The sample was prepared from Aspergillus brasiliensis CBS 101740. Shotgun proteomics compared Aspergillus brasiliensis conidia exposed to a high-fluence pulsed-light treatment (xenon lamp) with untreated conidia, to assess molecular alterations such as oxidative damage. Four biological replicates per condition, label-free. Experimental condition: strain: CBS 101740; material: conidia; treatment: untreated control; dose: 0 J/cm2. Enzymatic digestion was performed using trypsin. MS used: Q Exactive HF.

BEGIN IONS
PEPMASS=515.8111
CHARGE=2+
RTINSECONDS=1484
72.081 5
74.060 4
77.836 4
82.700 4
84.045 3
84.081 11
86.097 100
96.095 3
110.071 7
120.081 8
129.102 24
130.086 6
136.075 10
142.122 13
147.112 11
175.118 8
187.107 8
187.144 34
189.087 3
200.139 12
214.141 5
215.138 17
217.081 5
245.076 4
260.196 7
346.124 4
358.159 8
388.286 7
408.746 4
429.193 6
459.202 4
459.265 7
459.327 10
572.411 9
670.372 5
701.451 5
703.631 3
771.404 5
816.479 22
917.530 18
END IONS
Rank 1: ITDEIAKLK - 99%
Chemical formula: C46H83N11O15 | Error: +0.6 ppm | Cleavages seen: 8 of 8 | Source protein: Sphingolipid long chain base-responsive protein PIL1 (ASPBRDRAFT_673367, A0A1L9UMG1) | Protein positions: 150-158 | Taxon: Aspergillus brasiliensis | Order not shown by the fragments: none
Fragment annotation:
mz,ion
74.06,imm T
84.05,imm E-H2O
84.08,imm K-NH3
86.10,imm L/I
129.10,y1-H2O
130.09,y1-NH3
147.11,y1
187.14,a2
189.09,internal TD-CO
200.14,internal AK
215.14,b2
217.08,internal TD
245.08,internal DE
260.20,y2
346.12,internal TDE
358.16,internal DEI
388.29,y3
408.75,y7²⁺
429.19,internal DEIA
459.20,b4
459.27,y8²⁺
459.33,y4
572.41,y5
701.45,y6
816.48,y7
917.53,y8